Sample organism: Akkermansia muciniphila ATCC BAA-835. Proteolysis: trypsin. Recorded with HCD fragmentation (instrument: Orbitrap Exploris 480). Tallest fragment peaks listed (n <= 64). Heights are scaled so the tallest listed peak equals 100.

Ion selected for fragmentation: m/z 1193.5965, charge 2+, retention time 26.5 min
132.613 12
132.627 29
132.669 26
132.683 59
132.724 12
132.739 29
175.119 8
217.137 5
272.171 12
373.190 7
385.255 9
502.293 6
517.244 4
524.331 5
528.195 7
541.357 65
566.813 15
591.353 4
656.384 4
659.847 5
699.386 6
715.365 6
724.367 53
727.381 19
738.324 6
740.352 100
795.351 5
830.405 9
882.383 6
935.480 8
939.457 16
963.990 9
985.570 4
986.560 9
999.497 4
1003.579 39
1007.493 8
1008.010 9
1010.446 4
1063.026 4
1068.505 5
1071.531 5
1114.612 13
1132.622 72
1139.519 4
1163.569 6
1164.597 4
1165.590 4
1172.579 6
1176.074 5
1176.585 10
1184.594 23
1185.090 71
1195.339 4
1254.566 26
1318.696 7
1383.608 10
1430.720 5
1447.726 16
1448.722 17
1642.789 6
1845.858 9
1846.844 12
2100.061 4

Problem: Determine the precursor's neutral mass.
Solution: 2385.178 Da, i.e. (m/z − 1.00728) × 2.

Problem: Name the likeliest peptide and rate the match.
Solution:
1. MIQSGPLPDEADEPHLDRLPR (prob. 99%)

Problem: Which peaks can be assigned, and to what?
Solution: 175.119 [y1 +R], 272.171 [y2 +P], 385.255 [y3 +L], 541.357 [y4 +R], 656.384 [y5 +D], 1003.579 [y8 +PHL], 1132.622 [y9 +E], 1318.696 [y11 +AD], 659.847 [y11 2+], 1447.726 [y12 +E], 724.367 [y12 2+], 830.405 [y14 2+ +PD], 935.480 [y16 2+ +PL], 963.990 [y17 2+ +G], 1007.493 [y18 2+ +S], 1071.531 [y19 2+ +Q], 373.190 [b3 +MIQ], 517.244 [b5 +SG], 727.381 [b7 +PL], 939.457 [b9 +PD], 1068.505 [b10 +E], 1254.566 [b12 +AD], 1383.608 [b13 +E], 524.331 [y4-NH3], 985.570 [y8-H2O], 986.560 [y8-NH3], 1114.612 [y9-H2O], 715.365 [y12-H2O 2+], 1642.789 [y14-NH3], 1063.026 [y19-NH3 2+], 217.137 [a2], 699.386 [a7], 1184.594 [precursor-H2O 2+], 1185.090 [precursor-NH3 2+], 528.195 [int PDEAD], 1448.722 [y12 isotope]

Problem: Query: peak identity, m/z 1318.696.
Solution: The signal at m/z 1318.696 is annotated y11: the last 11 residues (ADEPHLDRLPR), charge 1+.